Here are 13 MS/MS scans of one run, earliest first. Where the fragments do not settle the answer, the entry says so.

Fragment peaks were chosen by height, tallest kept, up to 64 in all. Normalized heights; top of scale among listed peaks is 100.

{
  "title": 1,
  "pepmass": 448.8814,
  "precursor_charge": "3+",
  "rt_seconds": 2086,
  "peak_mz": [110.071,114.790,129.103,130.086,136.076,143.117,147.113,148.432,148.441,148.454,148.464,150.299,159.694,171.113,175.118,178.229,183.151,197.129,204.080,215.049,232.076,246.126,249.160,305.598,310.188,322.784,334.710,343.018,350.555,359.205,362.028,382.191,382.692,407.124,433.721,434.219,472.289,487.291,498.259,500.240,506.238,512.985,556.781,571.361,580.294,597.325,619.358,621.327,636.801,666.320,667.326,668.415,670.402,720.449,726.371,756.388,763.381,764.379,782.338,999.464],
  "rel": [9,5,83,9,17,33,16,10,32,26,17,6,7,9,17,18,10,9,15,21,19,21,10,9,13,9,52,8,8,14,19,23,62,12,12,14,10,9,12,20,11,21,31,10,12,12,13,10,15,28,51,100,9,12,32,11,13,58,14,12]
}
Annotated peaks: 147.113 y1 +K; 506.238 y4 +MNN; 756.388 y6 +HL; 999.464 y8 +DQ; 500.240 y8++; 556.781 y9++ +I; 636.801 y10++ +C(+57.02); 232.076 b2 +AC(+57.02); 129.103 y1-H2O; 130.086 y1-NH3; 434.219 y7-NH3++; 204.080 a2; 110.071 imm H
Plausible peptides:
- AC(+57.02)IDQHLMNNK via the M+1 peak (99%)
Bond coverage: 6 of 10; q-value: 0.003

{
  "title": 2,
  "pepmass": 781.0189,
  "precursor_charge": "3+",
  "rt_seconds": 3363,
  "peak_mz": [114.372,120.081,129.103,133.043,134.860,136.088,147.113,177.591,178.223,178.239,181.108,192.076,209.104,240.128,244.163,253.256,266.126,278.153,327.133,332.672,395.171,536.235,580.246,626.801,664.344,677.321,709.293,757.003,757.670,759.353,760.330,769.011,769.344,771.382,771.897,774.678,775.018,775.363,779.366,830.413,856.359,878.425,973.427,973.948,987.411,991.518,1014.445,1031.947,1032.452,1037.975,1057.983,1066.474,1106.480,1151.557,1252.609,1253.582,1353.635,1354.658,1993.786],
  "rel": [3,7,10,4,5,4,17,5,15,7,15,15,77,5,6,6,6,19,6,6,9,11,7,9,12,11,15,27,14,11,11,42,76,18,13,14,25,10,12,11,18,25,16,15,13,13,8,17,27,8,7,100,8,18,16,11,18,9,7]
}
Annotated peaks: 147.113 y1 +K; 278.153 y2 +M; 536.235 y4 +EE; 664.344 y5 +K; 332.672 y5++; 779.366 y6 +D; 878.425 y7 +V; 991.518 y8 +L; 1151.557 y9 +C(+57.02); 1252.609 y10 +T; 626.801 y10++; 1353.635 y11 +T; 677.321 y11++; 973.427 y16++; 1037.975 y17++ +E; 1066.474 y18++ +G; 757.003 y19+++ +H; 209.104 b2 +AH; 266.126 b3 +G; 395.171 b4 +E; 580.246 b6 +GQ; 709.293 b7 +E; 856.359 b8 +F; 987.411 b9 +M; 1031.947 b18++; 129.103 y1-H2O; 181.108 a2; 774.678 precursor-H2O+++; 775.018 precursor-NH3+++; 120.081 imm F; 133.043 imm C(cam); 1032.452 b18++ iso1
Plausible peptides:
- AHGEGQEFMTTC(+57.02)LVDKEEMK via the M+1 peak (99%)
Bond coverage: 17 of 19; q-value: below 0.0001

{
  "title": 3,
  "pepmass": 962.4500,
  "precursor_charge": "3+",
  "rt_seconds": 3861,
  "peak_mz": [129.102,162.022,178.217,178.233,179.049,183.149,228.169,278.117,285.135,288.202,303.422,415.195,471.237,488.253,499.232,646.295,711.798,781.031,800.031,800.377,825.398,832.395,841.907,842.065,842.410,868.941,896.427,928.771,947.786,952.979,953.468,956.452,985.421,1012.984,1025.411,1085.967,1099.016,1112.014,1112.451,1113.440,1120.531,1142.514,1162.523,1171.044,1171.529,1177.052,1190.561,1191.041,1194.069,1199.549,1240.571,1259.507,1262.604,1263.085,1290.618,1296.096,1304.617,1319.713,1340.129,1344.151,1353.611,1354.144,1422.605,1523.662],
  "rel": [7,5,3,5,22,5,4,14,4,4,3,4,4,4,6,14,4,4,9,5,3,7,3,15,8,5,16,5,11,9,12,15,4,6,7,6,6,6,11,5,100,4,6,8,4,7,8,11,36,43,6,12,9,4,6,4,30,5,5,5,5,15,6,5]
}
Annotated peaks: 179.049 y1 +C(+57.02); 278.117 y2 +V; 488.253 y4 +PL; 228.169 b2 +VK; 1319.713 b12; 868.941 b17++; 1012.984 b19++ +C(+57.02)Q; 1099.016 b21++ +GD; 1142.514 b22++ +S; 1171.044 b23++ +G; 1199.549 b24++ +G; 1304.617 b26++ +PL; 1354.144 b27++ +V; 985.421 y20-NH3++; 1162.523 b23-NH3++; 1191.041 b24-NH3++; 1296.096 b26-NH3++; 956.452 precursor-H2O+++
Plausible peptides:
- VKPTELC(+57.02)AGHLIGGTDSC(+57.02)QGDSGGPLVC(+57.02) (90%)
Bond coverage: 10 of 27; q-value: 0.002

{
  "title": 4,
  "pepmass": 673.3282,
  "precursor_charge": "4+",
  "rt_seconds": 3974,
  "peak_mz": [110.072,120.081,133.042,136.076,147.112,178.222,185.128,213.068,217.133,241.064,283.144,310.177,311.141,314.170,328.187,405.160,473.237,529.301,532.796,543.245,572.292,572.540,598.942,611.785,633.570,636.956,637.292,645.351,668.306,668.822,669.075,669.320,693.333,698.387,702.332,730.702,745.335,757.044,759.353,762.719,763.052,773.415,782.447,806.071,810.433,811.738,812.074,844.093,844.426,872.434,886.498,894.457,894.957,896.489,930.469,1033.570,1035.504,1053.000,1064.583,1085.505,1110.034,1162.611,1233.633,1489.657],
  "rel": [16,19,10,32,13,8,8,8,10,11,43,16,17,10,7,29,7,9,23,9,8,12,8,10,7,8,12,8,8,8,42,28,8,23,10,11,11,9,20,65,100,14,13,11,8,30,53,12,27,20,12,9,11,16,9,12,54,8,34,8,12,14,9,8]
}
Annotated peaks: 147.112 y1 +K; 310.177 y2 +Y; 473.237 y3 +Y; 782.447 y6 +PVL; 896.489 y7 +N; 1064.583 y9 +PA; 532.796 y9++; 762.719 y20+++; 572.292 y20++++; 811.738 y21+++ +F; 844.093 y22+++ +P; 405.160 b3 +C(+57.02)PF; 1489.657 b13; 598.942 b16+++ +HPA; 636.956 b17+++ +N; 1053.000 b19++ +PV; 702.332 b19+++; 133.042 a1; 668.822 precursor-H2O++++; 669.075 precursor-NH3++++; 668.306 internal PSRPDN(+0.98); 110.072 imm H; 120.081 imm F; 136.076 imm Y; 572.540 y20++++ iso1; 637.292 b17+++ iso1; 669.320 precursor-NH3++++ iso1; 763.052 y20+++ iso1; 812.074 y21+++ iso1; 844.426 y22+++ iso1
Plausible peptides:
- C(+57.02)PFPSRPDN(+0.98)GFVNHPANPVLYYK (75%)
- C(+57.02)PFPSRPDNGFVN(+0.98)HPANPVLYYK (15%)
The fragments leave the site open.

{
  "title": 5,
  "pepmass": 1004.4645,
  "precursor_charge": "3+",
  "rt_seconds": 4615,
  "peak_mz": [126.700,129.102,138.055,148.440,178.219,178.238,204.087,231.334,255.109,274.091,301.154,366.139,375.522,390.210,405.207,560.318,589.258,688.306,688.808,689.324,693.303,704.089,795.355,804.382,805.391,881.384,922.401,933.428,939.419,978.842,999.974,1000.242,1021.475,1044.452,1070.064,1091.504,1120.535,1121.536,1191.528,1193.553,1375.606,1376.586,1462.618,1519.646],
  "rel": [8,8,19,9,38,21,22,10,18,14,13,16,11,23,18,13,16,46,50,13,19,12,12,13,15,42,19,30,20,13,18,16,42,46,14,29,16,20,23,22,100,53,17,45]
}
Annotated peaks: 405.207 y4; 693.303 y6 +C(+57.02)Q; 881.384 y8 +ST; 1044.452 y9 +Y; 1191.528 y10 +F; 1375.606 y12 +PS; 688.306 y12++; 1462.618 y13 +S; 1519.646 y14 +G; 589.258 b5; 922.401 b8 +GFE; 1021.475 b9 +V; 1120.535 b10 +V; 129.102 y1-H2O; 301.154 y3-NH3; 688.808 y12++ iso1; 1121.536 b10 iso1
Plausible peptides:
- ITC(+57.02)VDGFEVVQGSVGSPSFYSTC(+57.02)QSNGK via the M+1 peak (90%)
Bond coverage: 12 of 27; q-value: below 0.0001

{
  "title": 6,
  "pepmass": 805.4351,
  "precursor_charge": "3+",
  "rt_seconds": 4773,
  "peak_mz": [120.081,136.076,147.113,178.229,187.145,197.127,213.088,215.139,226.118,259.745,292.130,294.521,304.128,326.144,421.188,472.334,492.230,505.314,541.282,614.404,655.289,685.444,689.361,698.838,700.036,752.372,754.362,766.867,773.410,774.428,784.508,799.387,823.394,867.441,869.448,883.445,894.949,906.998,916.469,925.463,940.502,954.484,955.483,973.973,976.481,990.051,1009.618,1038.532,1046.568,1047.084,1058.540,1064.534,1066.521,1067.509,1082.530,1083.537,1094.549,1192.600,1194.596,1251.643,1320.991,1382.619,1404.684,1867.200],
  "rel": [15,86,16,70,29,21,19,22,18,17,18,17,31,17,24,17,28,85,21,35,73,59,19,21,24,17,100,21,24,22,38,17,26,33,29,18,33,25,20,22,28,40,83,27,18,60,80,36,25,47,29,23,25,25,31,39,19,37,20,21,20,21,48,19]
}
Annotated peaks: 614.404 y6; 685.444 y7 +A; 784.508 y8 +V; 1009.618 y11 +PGA; 505.314 y11++; 990.051 y20++; 1046.568 y21++ +I; 1064.534 b10; 1192.600 b11 +Q; 1404.684 b13 +PD; 304.128 b3-H2O; 226.118 internal PGA; 136.076 imm Y
Plausible peptides:
- ASYISSARLDQPDPGAVAAAAILR via the M+1 peak (90%)
Bond coverage: 8 of 23; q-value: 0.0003

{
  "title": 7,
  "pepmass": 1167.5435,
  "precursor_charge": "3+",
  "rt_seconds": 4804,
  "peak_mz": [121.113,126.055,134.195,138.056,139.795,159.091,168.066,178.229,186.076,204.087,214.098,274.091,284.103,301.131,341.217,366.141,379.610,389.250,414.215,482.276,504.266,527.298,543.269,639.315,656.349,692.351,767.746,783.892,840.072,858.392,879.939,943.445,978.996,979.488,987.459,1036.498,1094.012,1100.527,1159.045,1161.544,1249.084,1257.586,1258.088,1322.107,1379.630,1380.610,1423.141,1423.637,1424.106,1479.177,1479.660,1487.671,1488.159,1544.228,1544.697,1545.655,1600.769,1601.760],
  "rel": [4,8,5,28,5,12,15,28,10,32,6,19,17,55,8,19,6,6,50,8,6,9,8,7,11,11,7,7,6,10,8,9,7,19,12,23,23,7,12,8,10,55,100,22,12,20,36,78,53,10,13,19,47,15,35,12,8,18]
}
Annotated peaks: 389.250 y3 +ITR; 692.351 y11++; 978.996 y16++; 1036.498 y17++ +D; 1094.012 y18++ +N(+0.98); 1257.586 y21++ +PTE; 1322.107 y22++ +E; 1379.630 y23++ +D; 1423.141 y24++ +S; 1487.671 y25++ +E; 1600.769 y27++ +IL; 301.131 b2 +WN; 414.215 b3 +I; 527.298 b4 +L; 656.349 b5 +E; 858.392 b7 +SD; 987.459 b8 +E; 1249.084 y21-NH3++; 284.103 b2-NH3; 639.315 b5-NH3; 1161.544 precursor-H2O+++; 341.217 internal NIL; 159.091 imm W; 1258.088 y21++ iso1; 1423.637 y24++ iso1
Plausible peptides:
- WNILESDEPTEN(+0.98)DAQC(+57.02)LTRPYYSNVDITR (70%)
- WNILESDEPTENDAQC(+57.02)LTRPYYSN(+0.98)VDITR (10%)
The fragments leave the site open.

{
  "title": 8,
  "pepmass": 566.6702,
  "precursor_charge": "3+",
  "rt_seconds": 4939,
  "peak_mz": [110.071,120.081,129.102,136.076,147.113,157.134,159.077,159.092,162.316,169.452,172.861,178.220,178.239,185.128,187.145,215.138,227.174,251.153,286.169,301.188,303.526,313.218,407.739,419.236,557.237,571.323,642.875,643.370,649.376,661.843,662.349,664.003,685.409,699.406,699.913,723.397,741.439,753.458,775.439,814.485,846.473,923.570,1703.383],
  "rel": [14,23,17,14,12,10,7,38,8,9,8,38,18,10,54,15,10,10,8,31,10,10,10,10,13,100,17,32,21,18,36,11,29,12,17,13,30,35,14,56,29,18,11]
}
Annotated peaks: 147.113 y1 +K; 301.188 y3 +PG; 662.349 y6 +PE(+21.98)I; 775.439 y7 +L; 846.473 y8 +A; 753.458 b6; 923.570 b8 +VA; 642.875 b11++ +LPE(+21.98); 699.406 b12++ +I; 129.102 y1-H2O; 699.913 b12++ iso1
Plausible peptides:
- RLLLQEVALPEIPGK with a sodium ion in place of a proton (+21.982 Da) (unlocalised) (90%)

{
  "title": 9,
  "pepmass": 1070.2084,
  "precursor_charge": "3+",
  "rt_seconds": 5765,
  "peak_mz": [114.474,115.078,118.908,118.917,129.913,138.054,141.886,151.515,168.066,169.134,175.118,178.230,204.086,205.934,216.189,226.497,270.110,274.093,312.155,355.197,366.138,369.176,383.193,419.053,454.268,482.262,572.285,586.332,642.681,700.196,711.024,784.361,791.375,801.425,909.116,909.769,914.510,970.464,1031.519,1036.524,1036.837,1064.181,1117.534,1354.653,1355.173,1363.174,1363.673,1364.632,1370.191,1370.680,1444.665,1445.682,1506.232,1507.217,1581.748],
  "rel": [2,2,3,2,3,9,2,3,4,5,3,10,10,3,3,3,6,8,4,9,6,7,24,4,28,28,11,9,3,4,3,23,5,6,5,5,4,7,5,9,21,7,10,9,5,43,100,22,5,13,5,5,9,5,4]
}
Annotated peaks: 175.118 y1 +R; 572.285 y4 +SYF; 784.361 y6 +PD; 970.464 y8 +SV; 1117.534 y9 +F; 1581.748 y13; 791.375 y13++; 1363.174 y23++; 312.155 b3 +VPD; 369.176 b4 +G; 482.262 b5 +L; 1354.653 y23-NH3++; 1036.524 b19-H2O++; 169.134 a2; 454.268 a5; 270.110 internal PDG; 355.197 internal GLPS; 383.193 internal PDGL; 1363.673 y23++ iso1
Plausible peptides:
- VPDGLPSALEQLYLEHNNVFSVPDSYFR via the M+2 peak (90%)
Bond coverage: 9 of 27; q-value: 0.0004

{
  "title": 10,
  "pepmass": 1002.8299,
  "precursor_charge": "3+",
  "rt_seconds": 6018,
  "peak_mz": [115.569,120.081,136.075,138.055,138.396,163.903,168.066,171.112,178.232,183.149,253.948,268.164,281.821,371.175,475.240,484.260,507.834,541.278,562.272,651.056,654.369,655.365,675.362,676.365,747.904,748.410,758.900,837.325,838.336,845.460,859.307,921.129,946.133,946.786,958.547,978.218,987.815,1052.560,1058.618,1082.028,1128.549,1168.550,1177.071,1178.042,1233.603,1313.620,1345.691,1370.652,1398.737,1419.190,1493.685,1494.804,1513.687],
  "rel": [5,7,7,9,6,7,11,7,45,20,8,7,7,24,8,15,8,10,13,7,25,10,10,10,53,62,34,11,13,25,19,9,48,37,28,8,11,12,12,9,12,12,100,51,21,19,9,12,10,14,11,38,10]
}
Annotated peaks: 475.240 y4; 562.272 y5 +S; 675.362 y6 +I; 845.460 y8 +GL; 958.547 y9 +L; 1494.804 y14; 747.904 y14++; 1177.071 y22++; 1233.603 y23++ +L; 1313.620 y24++ +C(+57.02); 171.112 b2 +VA; 268.164 b3 +P; 541.278 b5 +IC(+57.02); 654.369 b6 +L; 1168.550 y22-NH3++; 371.175 internal PIC(+57.02); 484.260 internal PIC(+57.02)L; 136.075 imm Y; 748.410 y14++ iso1
Plausible peptides:
- VAPIC(+57.02)LPGTSSEYDPPENVLGLISGWGR with a sodium ion in place of a proton (+21.982 Da); the site is not settled (40%)

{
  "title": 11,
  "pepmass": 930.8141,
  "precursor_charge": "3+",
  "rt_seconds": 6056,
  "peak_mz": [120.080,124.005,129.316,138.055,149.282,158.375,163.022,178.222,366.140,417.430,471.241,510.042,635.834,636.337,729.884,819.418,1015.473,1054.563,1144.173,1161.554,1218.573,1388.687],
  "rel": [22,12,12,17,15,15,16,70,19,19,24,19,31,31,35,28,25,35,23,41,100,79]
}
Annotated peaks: 1161.554 y9; 1218.573 y10 +G; 1388.687 y12 +GI; 471.241 b8++; 1054.563 b9 +L; 729.884 b13++; 635.834 b11-H2O++; 120.080 imm F; 636.337 b11-H2O++ iso1
Plausible peptides:
- QNIRDNISLFSLGIGFDVDYDFLK via the M+1 peak (90%)
Bond coverage: 6 of 23; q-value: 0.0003

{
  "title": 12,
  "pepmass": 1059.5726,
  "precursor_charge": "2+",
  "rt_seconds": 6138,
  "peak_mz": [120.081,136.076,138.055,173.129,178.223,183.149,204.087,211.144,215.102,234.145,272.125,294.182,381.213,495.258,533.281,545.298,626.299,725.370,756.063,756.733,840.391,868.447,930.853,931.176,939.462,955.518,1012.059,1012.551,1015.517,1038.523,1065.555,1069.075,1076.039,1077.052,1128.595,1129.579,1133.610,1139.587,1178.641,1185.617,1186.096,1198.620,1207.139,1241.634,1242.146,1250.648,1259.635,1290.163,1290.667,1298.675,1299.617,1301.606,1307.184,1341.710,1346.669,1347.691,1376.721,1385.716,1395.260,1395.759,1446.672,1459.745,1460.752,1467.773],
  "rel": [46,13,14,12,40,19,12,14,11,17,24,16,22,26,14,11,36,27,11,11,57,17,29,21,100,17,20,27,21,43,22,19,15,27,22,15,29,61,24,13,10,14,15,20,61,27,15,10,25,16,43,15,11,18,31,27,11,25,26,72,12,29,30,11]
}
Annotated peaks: 868.447 y8; 1015.517 y9 +F; 1128.595 y10 +L; 1259.635 y11 +M; 1346.669 y12 +S; 1459.745 y13 +L; 545.298 b6; 1241.634 y11-H2O; 120.081 imm F; 136.076 imm Y; 1460.752 y13 iso1
Plausible peptides:
- ILSSSGILSMLFYTDSAIAK via the M+1 peak (80%)

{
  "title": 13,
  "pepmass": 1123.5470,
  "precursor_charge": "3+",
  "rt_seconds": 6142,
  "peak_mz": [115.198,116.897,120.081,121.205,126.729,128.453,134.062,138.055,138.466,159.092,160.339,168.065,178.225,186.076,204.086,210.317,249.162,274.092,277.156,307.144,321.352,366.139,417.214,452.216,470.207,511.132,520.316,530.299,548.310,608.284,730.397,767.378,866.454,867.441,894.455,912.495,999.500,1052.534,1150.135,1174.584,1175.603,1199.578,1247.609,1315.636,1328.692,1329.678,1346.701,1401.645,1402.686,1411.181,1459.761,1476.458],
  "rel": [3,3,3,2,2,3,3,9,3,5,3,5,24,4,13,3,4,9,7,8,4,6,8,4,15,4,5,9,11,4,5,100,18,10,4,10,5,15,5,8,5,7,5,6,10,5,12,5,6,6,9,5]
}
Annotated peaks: 307.144 y2 +C(+57.02)K; 470.207 y3 +Y; 767.378 y6 +PSI; 866.454 y7 +V; 1052.534 y8 +W; 1199.578 y9 +F; 1401.645 y11 +SD; 277.156 b2 +IY; 548.310 b5 +LGT; 999.500 b9; 1247.609 b11 +FT; 1346.701 b12 +V; 1459.761 b13 +L; 530.299 b5-H2O; 1328.692 b12-H2O; 1329.678 b12-NH3; 249.162 a2; 520.316 a5; 452.216 internal PPQE; 120.081 imm F; 159.092 imm W
Plausible peptides:
- IYLGTPPQEFTVLFDTGSSDFWVPSIYC(+57.02)K via the M+1 peak (90%)
Bond coverage: 13 of 28; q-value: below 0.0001

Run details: The protease used was trypsin. Mass spectrometer Orbitrap Fusion Lumos, fragmentation HCD.